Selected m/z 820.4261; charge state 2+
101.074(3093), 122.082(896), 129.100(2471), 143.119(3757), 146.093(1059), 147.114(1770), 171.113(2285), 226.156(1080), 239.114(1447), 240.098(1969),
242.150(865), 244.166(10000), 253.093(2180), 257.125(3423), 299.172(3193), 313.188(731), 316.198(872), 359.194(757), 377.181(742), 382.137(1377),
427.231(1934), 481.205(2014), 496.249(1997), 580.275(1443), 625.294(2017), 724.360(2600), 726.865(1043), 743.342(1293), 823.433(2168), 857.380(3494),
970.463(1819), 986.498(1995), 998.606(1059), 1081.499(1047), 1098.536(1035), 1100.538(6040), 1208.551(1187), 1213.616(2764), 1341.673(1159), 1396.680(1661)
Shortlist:
1) GIQQINYVVEHDPK: 99%
Molecular formula: C73H114N20O23
Error: +0.7 ppm
Matched intensity: 70%
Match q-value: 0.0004
Observed mass: 1638.838 Da
Residues whose order the peaks leave open: G1-I2
Matched peaks: [(147.114, "y1 +K"), (244.166, "y2 +P"), (359.194, "y3 +D"), (496.249, "y4 +H"), (625.294, "y5 +E"), (724.360, "y6 +V"), (823.433, "y7 +V"), (986.498, "y8 +Y"), (1100.538, "y9 +N"), (1213.616, "y10 +I"), (1341.673, "y11 +Q"), (171.113, "b2 +GI"), (299.172, "b3 +Q"), (427.231, "b4 +Q"), (1396.680, "b12"), (226.156, "y2-H2O"), (726.865, "y12-NH3^2+"), (143.119, "a2"), (242.150, "internal-IQ"), (253.093, "internal-HD"), (257.125, "internal-QQ"), (377.181, "internal-NYV"), (382.137, "internal-EHD"), (481.205, "internal-VEHD")]

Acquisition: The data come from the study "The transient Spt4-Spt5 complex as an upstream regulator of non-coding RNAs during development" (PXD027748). The sample derives from Paramecium tetraurelia. The study examines the role of the Spt4-Spt5 elongation complex in germline non-coding transcription during meiosis in Paramecium tetraurelia. Cells expressing 3xFLAG-tagged Spt4mB or Spt5m, and control cells, were harvested at the start of the sexual cycle, and anti-FLAG pull-downs were analysed by mass spectrometry to identify interacting proteins. Proteolytic enzyme: trypsin. The mass spectrometer used for acquisition was Q Exactive.